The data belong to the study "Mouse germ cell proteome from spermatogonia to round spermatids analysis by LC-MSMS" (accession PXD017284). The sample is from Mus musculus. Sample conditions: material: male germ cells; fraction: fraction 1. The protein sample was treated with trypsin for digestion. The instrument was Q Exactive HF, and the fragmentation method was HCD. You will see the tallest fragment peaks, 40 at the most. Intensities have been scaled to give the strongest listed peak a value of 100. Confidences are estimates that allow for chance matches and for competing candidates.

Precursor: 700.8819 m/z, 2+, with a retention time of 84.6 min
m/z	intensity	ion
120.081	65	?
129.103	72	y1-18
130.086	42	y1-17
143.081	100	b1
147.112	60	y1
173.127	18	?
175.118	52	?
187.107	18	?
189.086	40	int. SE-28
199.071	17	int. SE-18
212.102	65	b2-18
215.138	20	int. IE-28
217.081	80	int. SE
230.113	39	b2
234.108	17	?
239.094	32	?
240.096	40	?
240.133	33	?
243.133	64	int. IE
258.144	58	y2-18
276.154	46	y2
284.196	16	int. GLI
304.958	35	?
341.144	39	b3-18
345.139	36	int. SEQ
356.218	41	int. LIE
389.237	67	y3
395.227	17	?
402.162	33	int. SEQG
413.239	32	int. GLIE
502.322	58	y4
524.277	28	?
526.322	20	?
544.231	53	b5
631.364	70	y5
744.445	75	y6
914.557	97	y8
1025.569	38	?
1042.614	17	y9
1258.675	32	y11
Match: [Carbamyl]-VSEQGLIEILEK
Chance of being right: 90%
Modifications: carbamylation on the N-terminus
Monoisotopic mass: 1399.7559 Da
Precursor error: -4.7 ppm
Intensity explained: 77%
Source protein: Programmed cell death protein 5 (Pdcd5, P56812)
Protein positions: 87-98
Species: Mus musculus
Observed mass: 1399.749 Da
Order not shown by the fragments: none